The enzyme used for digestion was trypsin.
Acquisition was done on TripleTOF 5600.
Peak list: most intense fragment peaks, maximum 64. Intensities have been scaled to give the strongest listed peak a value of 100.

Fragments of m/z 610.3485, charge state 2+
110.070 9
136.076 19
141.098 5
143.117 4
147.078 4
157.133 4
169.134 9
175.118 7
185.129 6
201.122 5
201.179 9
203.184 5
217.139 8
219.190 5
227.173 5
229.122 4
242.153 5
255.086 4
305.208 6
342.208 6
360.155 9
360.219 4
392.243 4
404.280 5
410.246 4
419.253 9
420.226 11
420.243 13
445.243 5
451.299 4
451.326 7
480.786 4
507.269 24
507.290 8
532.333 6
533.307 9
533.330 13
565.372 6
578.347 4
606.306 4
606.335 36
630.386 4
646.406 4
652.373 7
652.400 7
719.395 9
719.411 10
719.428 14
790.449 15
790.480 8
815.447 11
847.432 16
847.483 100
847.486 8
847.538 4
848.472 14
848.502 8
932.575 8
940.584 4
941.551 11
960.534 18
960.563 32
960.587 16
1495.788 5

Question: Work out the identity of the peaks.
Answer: y2 +AG (147.08); b1 +(+304.21)-S (392.24); b2 +D (507.27); b3 +V (606.34); b4 +L (719.43); b5 +A (790.45); b6 +G (847.48); b7 +I (960.56); a3 (578.35)

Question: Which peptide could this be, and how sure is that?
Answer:
  (+304.21)-SDVLAGIIAG: 0.99

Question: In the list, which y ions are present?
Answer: y2.

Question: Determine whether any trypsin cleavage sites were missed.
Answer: None.

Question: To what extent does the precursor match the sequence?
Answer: Calculated m/z: 610.3636; error: -24.7 ppm.

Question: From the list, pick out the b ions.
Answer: b1, b2, b3, b4, b5, b6 and b7.